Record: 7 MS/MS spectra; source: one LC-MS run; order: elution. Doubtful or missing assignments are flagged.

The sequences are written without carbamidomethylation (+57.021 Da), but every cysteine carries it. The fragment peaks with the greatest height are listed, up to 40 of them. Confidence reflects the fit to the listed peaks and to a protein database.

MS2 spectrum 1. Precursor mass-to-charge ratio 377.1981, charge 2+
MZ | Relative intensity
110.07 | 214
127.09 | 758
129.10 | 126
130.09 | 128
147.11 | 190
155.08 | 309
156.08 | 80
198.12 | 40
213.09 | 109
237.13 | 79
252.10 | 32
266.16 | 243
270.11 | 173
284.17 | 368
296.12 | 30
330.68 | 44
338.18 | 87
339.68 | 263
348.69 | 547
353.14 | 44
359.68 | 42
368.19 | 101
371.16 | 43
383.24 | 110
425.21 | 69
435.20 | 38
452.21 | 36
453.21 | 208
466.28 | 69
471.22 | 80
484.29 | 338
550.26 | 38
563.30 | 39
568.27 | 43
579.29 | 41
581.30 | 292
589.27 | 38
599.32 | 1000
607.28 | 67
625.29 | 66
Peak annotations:
y5	599.32
a2	127.09
y6^2	348.69
y2	284.17
y4	484.29
b2	155.08
y5-H2O	581.30
y6-H2O^2	339.68
y2-H2O	266.16
imm. H	110.07
int(DTVH)	453.21
y1	147.11
b3	270.11
y1-NH3	130.09
y1-H2O	129.10
y3	383.24
int(PD)	213.09
precursor-H2O^2	368.19
int(TVH)	338.18
int(VH)	237.13
y4-H2O	466.28
b6	607.28
b4-H2O	353.14
b4	371.16
a6	579.29
int(PDTVH)	550.26
b6-H2O	589.27
b5-H2O	452.21
b3-H2O	252.10
Ranked matches:
* GPDTVHK [99%]

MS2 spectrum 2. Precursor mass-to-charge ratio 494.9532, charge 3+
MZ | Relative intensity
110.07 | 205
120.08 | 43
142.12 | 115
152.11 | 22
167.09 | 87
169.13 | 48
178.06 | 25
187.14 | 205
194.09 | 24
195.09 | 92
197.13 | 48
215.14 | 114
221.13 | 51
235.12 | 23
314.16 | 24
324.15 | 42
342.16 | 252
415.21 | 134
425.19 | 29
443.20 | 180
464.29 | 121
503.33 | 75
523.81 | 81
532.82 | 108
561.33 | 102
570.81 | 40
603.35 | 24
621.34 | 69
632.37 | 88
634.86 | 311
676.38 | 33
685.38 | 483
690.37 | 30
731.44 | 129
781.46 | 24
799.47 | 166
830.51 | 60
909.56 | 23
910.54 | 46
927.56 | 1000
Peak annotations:
y8	927.56
y12^2	685.38
y11^2	634.86
int(FGH)	342.16
imm. H	110.07
a2	187.14
int(TFGH)	443.20
y6	731.44
y8^2	464.29
b2	215.14
y9^2	532.82
y10^2	561.33
int(GH)	195.09
y5	632.37
int(GH-CO)	167.09
y9-H2O^2	523.81
y4	503.33
y7	830.51
b2-H2O	197.13
y8-NH3	910.54
imm. F	120.08
y12-H2O^2	676.38
int(HP)	235.12
y8-H2O	909.56
Ranked matches:
* ITFGHPVVESLRK [99%]

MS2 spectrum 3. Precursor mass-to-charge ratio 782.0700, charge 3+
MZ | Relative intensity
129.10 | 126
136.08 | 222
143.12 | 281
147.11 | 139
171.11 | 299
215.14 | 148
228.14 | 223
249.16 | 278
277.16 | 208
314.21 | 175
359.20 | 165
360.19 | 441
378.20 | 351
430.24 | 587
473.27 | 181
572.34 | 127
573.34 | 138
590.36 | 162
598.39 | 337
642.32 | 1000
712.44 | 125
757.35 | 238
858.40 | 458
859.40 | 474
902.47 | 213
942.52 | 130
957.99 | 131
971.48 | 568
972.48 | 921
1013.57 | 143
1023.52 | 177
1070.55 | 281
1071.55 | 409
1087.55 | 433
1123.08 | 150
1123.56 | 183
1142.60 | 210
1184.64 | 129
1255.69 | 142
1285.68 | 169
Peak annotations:
y20^2	1087.55
y6	598.39
b2	171.11
a2	143.12
b3	228.14
imm. Y	136.08
y16^2	902.47
y11	1142.60
y18^2	1023.52
y21^2	1123.08
y10	1013.57
y12	1255.69
y1	147.11
y17-NH3^2	957.99
y9	942.52
y1-H2O	129.10
y7	712.44
Ranked matches:
* VAGANQYTFHLEATENPGALIK [99%]

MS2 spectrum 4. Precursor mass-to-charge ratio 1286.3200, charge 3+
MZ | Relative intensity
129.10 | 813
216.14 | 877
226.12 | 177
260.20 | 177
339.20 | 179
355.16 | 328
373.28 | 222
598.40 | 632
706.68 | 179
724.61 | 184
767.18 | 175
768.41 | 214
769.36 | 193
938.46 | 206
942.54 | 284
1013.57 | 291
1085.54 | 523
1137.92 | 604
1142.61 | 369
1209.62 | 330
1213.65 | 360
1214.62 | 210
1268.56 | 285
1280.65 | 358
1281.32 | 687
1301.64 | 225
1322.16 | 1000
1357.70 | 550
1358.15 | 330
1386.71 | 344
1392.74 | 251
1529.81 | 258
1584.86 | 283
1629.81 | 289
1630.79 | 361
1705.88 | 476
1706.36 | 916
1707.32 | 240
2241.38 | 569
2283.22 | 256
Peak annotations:
y31^2	1706.36
y1-H2O	129.10
y6	598.40
b9	1085.54
y11	1142.61
b10	1213.65
precursor-NH3^3	1280.65
y26^2	1386.71
y33^3	1209.62
int(PEQ)	355.16
y10	1013.57
y9	942.54
y13	1392.74
b31^2	1707.32
b23^2	1301.64
y3	373.28
int(PEQWVK)	768.41
int(PGAL)	339.20
int(PGA)	226.12
y2	260.20
Ranked matches:
* MVSKPEQWVKPMAVAGAN(+0.98)QYTFHLEATENPGALIK [35%]
* MVSKPEQWVKPMAVAGANQ(+0.98)YTFHLEATENPGALIK [30%]
* MVSKPEQWVKPMAVAGANQYTFHLEATENPGALIK picked at isotope +1 [20%]

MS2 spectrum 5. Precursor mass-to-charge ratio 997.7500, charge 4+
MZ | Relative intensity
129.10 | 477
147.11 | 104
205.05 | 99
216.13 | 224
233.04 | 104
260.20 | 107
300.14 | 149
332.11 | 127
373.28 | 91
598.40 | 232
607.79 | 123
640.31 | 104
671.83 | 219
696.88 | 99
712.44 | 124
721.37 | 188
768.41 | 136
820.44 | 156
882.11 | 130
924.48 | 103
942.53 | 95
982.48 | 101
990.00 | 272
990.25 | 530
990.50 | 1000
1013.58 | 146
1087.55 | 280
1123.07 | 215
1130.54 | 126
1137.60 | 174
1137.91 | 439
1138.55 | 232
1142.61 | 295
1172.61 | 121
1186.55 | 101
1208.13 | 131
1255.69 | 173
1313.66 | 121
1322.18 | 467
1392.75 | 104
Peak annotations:
y1-H2O	129.10
y25^2	1322.18
y11	1142.61
y20^2	1087.55
y6	598.40
int(SK)	216.13
y21^2	1123.07
b12^2	721.37
y31^3	1137.60
y12	1255.69
int(PMA)	300.14
y10	1013.58
y23^2	1208.13
b30^3	1130.54
y7	712.44
y25-NH3^2	1313.66
y22^2	1172.61
y2	260.20
y1	147.11
y13	1392.75
int(PEQWV)	640.31
y26^3	924.48
y13^2	696.88
y9	942.53
y3	373.28
Ranked matches:
* MMVSKPEQWVKPMAVAGANQYTFHLEATENPGALIK picked at isotope +1 [45%]
* MMVSKPEQ(+0.98)WVKPMAVAGANQYTFHLEATENPGALIK [45%]

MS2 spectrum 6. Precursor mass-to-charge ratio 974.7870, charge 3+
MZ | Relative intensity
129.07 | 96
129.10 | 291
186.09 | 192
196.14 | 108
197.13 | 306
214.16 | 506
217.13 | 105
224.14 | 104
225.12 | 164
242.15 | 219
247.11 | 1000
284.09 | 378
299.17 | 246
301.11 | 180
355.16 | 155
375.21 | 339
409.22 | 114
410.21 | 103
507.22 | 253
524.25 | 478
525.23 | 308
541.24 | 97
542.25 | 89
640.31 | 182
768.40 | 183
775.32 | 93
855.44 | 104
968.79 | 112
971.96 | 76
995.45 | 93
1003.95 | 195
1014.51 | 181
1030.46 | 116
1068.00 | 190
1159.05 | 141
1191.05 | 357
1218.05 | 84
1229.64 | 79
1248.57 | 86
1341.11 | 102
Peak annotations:
y2	247.11
a2	214.16
b5-H2O	524.25
y19^2	1191.05
y3	375.21
b5-NH3	525.23
int(DPFF)	507.22
b3	299.17
b2	242.15
int(GQ)	186.09
int(PEQWVK)	768.40
int(PEQWV)	640.31
y8	1014.51
int(GQD)	301.11
b2-NH3	225.12
int(PEQ)	355.16
y19-CH4SO^2	1159.05
b9-H2O	1030.46
b4-H2O	409.22
precursor-H2O^3	968.79
b2-H2O	224.14
b4-NH3	410.21
y22^2	1341.11
int(PEQW)	541.24
int(PFFDMH)	775.32
y16^2	995.45
b5	542.25
y20^2	1248.57
y10	1229.64
Ranked matches:
* QLGQDPFFDMHMM(+15.99)VSKPEQWVKPM [40%]
* QLGQDPFFDMHM(+15.99)MVSKPEQWVKPM [30%]
* QLGQDPFFDM(+15.99)HMMVSKPEQWVKPM [20%]

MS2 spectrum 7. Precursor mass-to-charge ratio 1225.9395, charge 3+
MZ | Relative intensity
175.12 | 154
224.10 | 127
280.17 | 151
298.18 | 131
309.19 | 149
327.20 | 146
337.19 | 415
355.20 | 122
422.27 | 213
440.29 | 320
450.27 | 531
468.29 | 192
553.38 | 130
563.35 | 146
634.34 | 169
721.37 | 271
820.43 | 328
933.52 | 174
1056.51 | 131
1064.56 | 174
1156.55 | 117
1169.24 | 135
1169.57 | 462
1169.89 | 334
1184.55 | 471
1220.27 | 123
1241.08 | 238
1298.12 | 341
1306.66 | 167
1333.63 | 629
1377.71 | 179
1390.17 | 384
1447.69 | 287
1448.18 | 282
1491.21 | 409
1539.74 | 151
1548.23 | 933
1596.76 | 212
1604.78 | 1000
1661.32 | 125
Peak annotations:
y29^2	1604.78
y28^2	1548.23
y24^2	1333.63
b5-H2O	450.27
y21^2	1184.55
y32^3 isotope	1169.57
b4-H2O	337.19
y27^2	1491.21
y25^2	1390.17
y23^2	1298.12
y26^2	1447.69
y22^2	1241.08
b5	468.29
b11-NH3	1064.56
int(PSI-H2O)	280.17
y28-NH3^2	1539.74
b6-H2O	563.35
y32^3	1169.24
int(PSI)	298.18
y30^2	1661.32
precursor-NH3^3	1220.27
b4	355.20
Ranked matches:
* IGPSILNSDLANLGAKCLQM(+15.99)LDSGADYLHLDVMD [65%]
* IGPSILNSDLANLGAKCLQMLDSGADYLHLDVM(+15.99)D [25%]

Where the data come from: The sample material stems from Homo sapiens. Fragmentation used: HCD.